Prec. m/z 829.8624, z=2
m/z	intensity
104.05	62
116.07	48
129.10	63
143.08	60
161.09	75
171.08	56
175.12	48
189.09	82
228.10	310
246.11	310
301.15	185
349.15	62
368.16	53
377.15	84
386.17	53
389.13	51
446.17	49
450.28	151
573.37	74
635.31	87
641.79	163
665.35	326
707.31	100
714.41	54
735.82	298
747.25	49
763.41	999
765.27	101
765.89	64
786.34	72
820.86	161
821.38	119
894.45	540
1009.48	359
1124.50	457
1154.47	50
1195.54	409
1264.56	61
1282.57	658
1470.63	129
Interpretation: STGMSADDMPSEFRK
How sure: very high
Not ruled out: none
Modifications: none; Theoretical neutral mass: 1657.7076 Da; Error: +1.6 ppm; Intensity explained: 82%; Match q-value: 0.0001; Species: Akkermansia muciniphila
Fragment assignments: 104.05 is immonium M | 129.10 is y1-H2O | 161.09 is a2 | 171.08 is b2-H2O | 189.09 is b2 | 228.10 is b3-H2O | 246.11 is b3 | 349.15 is a4 | 377.15 is b4 | 389.13 is internal SADD | 446.17 is b5-H2O | 450.28 is y3 | 641.79 is y11^2 | 707.31 is y12^2 | 735.82 is y13^2 | 763.41 is y6 | 765.27 is b8 | 786.34 is y14^2 | 820.86 is precursor-H2O^2 | 894.45 is y7 | 1009.48 is y8 | 1124.50 is y9 | 1195.54 is y10 | 1264.56 is y11-H2O | 1282.57 is y11 | 1470.63 is y13

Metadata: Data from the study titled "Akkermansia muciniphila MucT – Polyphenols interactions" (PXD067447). Organism of origin: Akkermansia muciniphila ATCC BAA-835. Conditions of this sample: strain: MucT (ATCC BAA-835); material: cells; medium: basal medium; treatment: vehicle control; time: 21 h. Proteins were subjected to digestion with trypsin. Spectra from Orbitrap Exploris 480, fragmentation method HCD.